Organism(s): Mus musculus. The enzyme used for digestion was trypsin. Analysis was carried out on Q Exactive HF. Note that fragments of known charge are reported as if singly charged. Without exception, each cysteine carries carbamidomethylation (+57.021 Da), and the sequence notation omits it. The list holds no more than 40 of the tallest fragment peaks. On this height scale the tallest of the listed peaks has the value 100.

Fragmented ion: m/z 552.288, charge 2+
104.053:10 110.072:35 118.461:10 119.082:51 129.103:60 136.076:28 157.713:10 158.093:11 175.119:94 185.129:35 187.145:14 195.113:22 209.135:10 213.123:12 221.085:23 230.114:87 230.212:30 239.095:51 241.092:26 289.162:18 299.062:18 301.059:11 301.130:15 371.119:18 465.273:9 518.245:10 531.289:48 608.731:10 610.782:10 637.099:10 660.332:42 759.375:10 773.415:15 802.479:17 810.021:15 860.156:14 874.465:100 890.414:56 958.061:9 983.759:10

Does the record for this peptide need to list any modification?
Negative.

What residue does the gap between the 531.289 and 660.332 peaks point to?
The gap is 129.043, which matches glutamate (E), residue mass 129.043.

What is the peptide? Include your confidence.
TQTLELENR
Probability correct: 99%

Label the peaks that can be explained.
874.465: y_7+
175.119: y_1+
230.114: b_2+
531.289: y_4+
660.332: y_5+
289.162: y_2+
773.415: y_6+
158.093: y_1-NH3+